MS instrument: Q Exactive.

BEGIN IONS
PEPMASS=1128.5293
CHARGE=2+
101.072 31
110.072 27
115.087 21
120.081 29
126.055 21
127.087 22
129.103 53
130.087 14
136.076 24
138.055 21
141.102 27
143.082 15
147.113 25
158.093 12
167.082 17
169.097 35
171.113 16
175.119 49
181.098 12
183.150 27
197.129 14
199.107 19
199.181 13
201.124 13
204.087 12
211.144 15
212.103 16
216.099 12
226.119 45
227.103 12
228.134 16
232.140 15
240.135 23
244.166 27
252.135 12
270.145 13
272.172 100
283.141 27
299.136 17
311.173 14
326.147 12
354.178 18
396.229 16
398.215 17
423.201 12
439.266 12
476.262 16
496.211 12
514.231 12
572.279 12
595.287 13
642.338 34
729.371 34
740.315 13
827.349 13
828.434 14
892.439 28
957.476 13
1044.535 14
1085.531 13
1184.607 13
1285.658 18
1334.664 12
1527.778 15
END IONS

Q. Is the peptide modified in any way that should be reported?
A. Yes. To be listed: phosphorylation on S20.

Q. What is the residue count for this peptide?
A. Peptide length = 22 residues.

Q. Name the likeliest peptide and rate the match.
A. AAGGSTSVLETVQEVSPFGS(ph)PR - 99%

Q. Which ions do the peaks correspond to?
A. 175.119 y1 | 272.172 y2 | 740.315 y6 | 827.349 y7 | 143.082 b2 | 158.093 y1-NH3 | 398.215 y4-H3PO4 | 642.338 y6-H3PO4 | 729.371 y7-H3PO4 | 828.434 y8-H3PO4 | 957.476 y9-H3PO4 | 1085.531 y10-H3PO4 | 1285.658 y12-H3PO4 | 1527.778 y14-H3PO4 | 326.147 b5-H2O | 514.231 b7-H2O | 115.087 a2 | 101.072 Q immonium | 120.081 F immonium

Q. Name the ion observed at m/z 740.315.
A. The ion y6 accounts for m/z 740.315: the last 6 residues (PFGSPR), charge 1+.

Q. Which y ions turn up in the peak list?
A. y1, y2, y6 and y7.

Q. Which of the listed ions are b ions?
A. b2.